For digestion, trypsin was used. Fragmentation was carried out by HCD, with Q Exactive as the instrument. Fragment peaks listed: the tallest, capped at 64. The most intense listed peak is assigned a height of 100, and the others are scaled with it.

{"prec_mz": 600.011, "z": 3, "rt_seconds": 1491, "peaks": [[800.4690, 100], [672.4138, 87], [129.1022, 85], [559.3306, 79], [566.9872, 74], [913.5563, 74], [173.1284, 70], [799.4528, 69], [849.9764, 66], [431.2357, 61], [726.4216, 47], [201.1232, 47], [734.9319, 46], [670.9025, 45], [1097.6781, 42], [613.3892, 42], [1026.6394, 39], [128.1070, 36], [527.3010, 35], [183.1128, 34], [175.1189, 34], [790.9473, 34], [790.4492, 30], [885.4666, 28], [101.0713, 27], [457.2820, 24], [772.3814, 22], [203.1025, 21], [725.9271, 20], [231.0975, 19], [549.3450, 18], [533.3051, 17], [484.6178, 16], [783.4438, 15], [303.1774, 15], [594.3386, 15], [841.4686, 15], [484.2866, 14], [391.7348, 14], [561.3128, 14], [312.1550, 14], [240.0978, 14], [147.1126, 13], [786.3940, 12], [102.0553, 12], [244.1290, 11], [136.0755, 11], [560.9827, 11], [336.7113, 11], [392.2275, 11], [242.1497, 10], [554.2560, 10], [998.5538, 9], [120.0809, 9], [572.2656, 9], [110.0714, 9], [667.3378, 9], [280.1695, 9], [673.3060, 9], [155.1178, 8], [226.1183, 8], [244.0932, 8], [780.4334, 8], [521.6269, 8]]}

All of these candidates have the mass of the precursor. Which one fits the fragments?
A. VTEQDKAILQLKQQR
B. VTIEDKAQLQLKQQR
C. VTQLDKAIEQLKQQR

A = VTEQDKAILQLKQQR. Matched b and y ions per candidate: 22 for A, 15 for B and 12 for C.

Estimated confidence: 99%
What each peak is: 175.1189 -> y1; 303.1774 -> y2; 431.2357 -> y3; 559.3306 -> y4; 280.1695 -> y4++; 672.4138 -> y5; 336.7113 -> y5++; 800.4690 -> y6; 913.5563 -> y7; 457.2820 -> y7++; 1026.6394 -> y8; 1097.6781 -> y9; 549.3450 -> y9++; 613.3892 -> y10++; 670.9025 -> y11++; 734.9319 -> y12++; 799.4528 -> y13++; 533.3051 -> y13+++; 849.9764 -> y14++; 566.9872 -> y14+++; 201.1232 -> b2; 772.3814 -> b7; 885.4666 -> b8; 998.5538 -> b9; 783.4438 -> y6-NH3; 392.2275 -> y6-NH3++; 725.9271 -> y12-H2O++; 726.4216 -> y12-NH3++; 790.4492 -> y13-H2O++; 790.9473 -> y13-NH3++; 841.4686 -> y14-NH3++; 183.1128 -> b2-H2O; 312.1550 -> b3-H2O; 173.1284 -> a2; 594.3386 -> p-NH3+++; 203.1025 -> TE-CO internal; 231.0975 -> TE internal; 242.1497 -> LQ internal; 244.0932 -> QD internal; 244.1290 -> DK internal; 101.0713 -> imm Q; 102.0553 -> imm E